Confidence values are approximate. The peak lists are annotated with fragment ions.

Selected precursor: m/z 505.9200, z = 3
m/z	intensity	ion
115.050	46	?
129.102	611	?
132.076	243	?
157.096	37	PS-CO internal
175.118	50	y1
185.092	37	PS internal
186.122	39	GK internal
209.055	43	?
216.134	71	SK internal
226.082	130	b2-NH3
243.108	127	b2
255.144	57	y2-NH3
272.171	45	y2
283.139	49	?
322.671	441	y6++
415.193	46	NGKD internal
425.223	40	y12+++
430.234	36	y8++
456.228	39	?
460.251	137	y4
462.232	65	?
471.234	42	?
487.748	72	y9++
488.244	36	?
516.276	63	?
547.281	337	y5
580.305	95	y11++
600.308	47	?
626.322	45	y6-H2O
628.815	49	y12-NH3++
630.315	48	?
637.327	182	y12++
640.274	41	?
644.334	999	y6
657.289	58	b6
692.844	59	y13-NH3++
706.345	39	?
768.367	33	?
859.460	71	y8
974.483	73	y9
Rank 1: NQNGKDSKPSSTPR, probability 0.99
Monoisotopic mass: 1514.7437 Da
Mass error: -3.7 ppm
Share of listed intensity explained: 70%
Bonds covered: 9 of 13
Species: Homo sapiens
Cleavage: one end was not made by the enzyme

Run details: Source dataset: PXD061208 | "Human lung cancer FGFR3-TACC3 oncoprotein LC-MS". Sample origin: Homo sapiens. The sample: strain: A549; material: cell lysate immunoprecipitate; genotype: FGFR3 overexpression; extract: anti-FLAG immunoprecipitation. Proteins were digested with trypsin. The mass spectrometer used was Orbitrap Exploris 480, with HCD as the fragmentation method.